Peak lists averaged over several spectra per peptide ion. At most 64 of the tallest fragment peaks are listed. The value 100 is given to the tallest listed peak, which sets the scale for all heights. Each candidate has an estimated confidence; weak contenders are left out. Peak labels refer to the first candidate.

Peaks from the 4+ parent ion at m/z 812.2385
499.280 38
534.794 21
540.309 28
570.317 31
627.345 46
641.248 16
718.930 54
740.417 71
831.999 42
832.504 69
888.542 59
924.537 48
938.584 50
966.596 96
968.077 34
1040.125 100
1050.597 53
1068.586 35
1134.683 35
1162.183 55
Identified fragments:
m/z 718.930: y11++
m/z 831.999: y13++
m/z 888.542: y14++
m/z 966.596: y16++
m/z 1040.125: y17++
m/z 499.280: b6
m/z 570.317: b7
m/z 627.345: b8
m/z 740.417: b9
m/z 924.537: b11
m/z 1068.586: b13
m/z 1050.597: b13-H2O
m/z 832.504: y13++ 13C
Assignment: LSGGAIAGIAIGSVFGVLLLLALLFFLC[Carbamidomethyl]RKR, 0.90
Mods: carbamidomethylation on C28 | Monoisotopic mass: 3244.9250 Da

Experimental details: Organism of origin: Zea mays. Fragmentation: CID.